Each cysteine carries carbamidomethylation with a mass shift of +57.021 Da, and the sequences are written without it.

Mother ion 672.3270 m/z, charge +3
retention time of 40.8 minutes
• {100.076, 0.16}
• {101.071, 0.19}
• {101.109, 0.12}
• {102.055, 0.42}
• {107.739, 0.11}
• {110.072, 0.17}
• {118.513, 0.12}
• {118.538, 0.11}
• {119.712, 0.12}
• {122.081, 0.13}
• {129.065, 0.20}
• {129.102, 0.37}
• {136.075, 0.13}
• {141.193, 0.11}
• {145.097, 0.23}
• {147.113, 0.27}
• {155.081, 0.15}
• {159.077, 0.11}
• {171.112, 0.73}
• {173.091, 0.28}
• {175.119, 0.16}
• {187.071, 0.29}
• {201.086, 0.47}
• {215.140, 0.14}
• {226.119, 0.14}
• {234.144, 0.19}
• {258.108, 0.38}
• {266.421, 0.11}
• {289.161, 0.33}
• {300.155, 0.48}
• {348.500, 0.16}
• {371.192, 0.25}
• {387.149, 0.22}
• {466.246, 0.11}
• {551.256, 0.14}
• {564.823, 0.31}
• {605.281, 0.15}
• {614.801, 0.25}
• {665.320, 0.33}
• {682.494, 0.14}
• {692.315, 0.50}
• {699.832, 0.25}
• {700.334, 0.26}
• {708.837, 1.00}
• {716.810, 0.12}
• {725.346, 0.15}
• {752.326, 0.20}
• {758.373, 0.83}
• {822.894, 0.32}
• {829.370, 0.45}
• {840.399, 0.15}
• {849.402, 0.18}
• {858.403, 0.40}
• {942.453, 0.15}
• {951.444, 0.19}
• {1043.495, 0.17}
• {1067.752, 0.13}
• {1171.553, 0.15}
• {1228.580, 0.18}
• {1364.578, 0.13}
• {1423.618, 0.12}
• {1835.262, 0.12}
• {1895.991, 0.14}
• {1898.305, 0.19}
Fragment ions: 147.113 [y_1 +K], 234.144 [y_2 +S], 605.281 [y_6], 692.315 [y_7 +S], 829.370 [y_8 +H], 942.453 [y_9 +L], 1043.495 [y_10 +T], 1171.553 [y_11 +Q], 1228.580 [y_12 +G], 614.801 [y_12^2], 665.320 [y_13^2 +T], 708.837 [y_14^2 +S], 758.373 [y_15^2 +V], 822.894 [y_16^2 +E], 858.403 [y_17^2 +A], 951.444 [y_19^2 +GE], 171.112 [b_2 +LG], 300.155 [b_3 +E], 371.192 [b_4 +A], 129.102 [y_1-H2O], 173.091 [y_3-NH3^2], 699.832 [y_14-H2O^2], 700.334 [y_14-NH3^2], 849.402 [y_17-H2O^2], 725.346 [b_15-H2O^2], 129.065 [int. GA], 159.077 [int. TG], 187.071 [int. GE], 201.086 [int. EA], 215.140 [int. TL], 258.108 [int. GEA], 387.149 [int. GEAE], 101.071 [immonium Q], 102.055 [immonium E], 110.072 [immonium H]
Shortlist:
1) LGEAEVSTGQTLHSGADQSK (confident, 99%)
PTMs: none
Molecular formula: C82H135N25O34
Monoisotopic mass: 2013.9603 Da
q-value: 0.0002
From protein: Uncharacterized protein (AXG93_3751s1080, A0A176W199)
Organism: Marchantia polymorpha
Precursor neutral mass: 2013.959 Da
Residues whose order the peaks leave open: G15-Q18

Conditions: organism=Marchantia polymorpha. Experimental condition: run type: fraction series; material: thallus with rhizoids; pooled conditions: Tak-1, Tak-2, Mpfer-1, Mpmri-1; extract: strong cation exchange fractionation; fraction: SCX fraction 6. The peptides come from proteins digested with trypsin. Spectra from Q Exactive Plus, fragmentation method HCD.